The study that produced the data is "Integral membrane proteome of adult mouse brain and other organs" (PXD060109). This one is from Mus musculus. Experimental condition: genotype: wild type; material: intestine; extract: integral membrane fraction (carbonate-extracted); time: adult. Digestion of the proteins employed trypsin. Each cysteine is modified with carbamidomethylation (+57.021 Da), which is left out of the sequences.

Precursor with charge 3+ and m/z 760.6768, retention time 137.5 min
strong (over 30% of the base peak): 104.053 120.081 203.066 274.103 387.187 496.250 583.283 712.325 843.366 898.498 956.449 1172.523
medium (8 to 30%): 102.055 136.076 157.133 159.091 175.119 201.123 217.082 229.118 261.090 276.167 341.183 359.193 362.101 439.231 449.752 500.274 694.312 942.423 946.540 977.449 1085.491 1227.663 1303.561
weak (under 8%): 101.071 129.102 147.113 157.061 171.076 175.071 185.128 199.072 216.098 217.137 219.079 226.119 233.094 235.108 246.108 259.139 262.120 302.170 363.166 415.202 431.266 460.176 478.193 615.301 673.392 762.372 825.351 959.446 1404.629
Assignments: imm(E) at 102.06; imm(M) at 104.05; imm(F) at 120.08; imm(Y) at 136.08; internal AI-CO at 157.13; a(2) at 175.07; y(1) at 175.12; internal AI at 185.13; internal SE-H2O at 199.07; internal LD-CO at 201.12; b(2) at 203.07; internal NT at 216.10; internal SE at 217.08; internal MS at 219.08; internal LD at 229.12; internal TM at 233.09; a(3) at 246.11; y(2)-NH3 at 259.14; internal ME at 261.09; internal FN at 262.12; b(3) at 274.10; y(2) at 276.17; a(4) at 359.19; internal FNT at 363.17; b(4) at 387.19; y(3) at 439.23; internal DFNT at 478.19; y(4) at 496.25; b(5) at 500.27; y(5) at 583.28; b(6) at 615.30; y(6)-H2O at 694.31; y(6) at 712.33; b(7) at 762.37; y(7)-H2O at 825.35; y(7) at 843.37; y(8) at 956.45; b(9)-H2O at 959.45; b(9) at 977.45; y(9) at 1085.49; y(10) at 1172.52; y(11) at 1303.56
Plausible peptides:
- SDAILDFNTMSEIMESGYTR (secure)
Calculated mass: 2279.0086 Da
Explained intensity: 80%
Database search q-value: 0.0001
Source protein: Metal transporter CNNM4 (Cnnm4, Q69ZF7)
Location: 385-404
Species: Mus musculus
Stretches of unproven order: S1-D2, N8-T9